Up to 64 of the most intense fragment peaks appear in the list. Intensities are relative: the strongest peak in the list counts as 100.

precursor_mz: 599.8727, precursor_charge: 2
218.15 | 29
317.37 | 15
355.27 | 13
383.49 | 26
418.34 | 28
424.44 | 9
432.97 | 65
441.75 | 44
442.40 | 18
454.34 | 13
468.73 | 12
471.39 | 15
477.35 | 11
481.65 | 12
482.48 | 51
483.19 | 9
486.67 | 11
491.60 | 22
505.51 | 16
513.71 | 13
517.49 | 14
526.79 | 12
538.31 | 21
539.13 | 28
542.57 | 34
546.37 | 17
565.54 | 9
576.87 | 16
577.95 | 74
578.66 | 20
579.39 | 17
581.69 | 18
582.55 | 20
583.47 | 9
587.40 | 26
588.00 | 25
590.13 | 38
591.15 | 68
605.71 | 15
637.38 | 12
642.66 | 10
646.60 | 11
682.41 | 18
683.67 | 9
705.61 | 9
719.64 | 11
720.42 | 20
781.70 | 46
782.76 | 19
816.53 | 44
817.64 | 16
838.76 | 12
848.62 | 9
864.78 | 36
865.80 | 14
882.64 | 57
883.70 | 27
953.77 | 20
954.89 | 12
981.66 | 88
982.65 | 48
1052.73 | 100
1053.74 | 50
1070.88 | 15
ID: LLRPAMVTVAK (0.99)
Mods: none; Molecular formula: C54H99N15O13S; Error: +3.4 ppm; Explained intensity: 43%; Backbone bonds with an ion: 6 of 10; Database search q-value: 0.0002; Source protein: Protein GrpE (grpE, A0A1E7YX74); Organism: Acidithiobacillus caldus; Stretches of unproven order: L1-R3, P4-M6
Annotation:
- y2, 218.15
- y3, 317.37
- a3, 355.27
- b3, 383.49
- y4, 418.34
- y5, 517.49
- precursor-H2O++, 591.15
- b6, 682.41
- b7, 781.70
- b7 isotope, 782.76
- y8, 816.53
- y8 isotope, 817.64
- b8, 882.64
- b8 isotope, 883.70
- b9, 981.66
- b9 isotope, 982.65
- b10, 1052.73
- b10 isotope, 1053.74

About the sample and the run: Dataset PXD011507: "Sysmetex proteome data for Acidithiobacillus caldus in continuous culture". Organism of origin: Acidithiobacillus caldus. Recorded for this sample: strain: DSM 8584; genome: GCF_000175575.2; setting: axenic continuous culture, 38 °C; medium: Mackintosh basal salt medium with 5 mM potassium tetrathionate, pH 2.0. Digestion was done with trypsin. For these measurements the instrument was LTQ Orbitrap Elite and fragmentation was done by CID. MS2 resolution: low (0.5 m/z tolerance).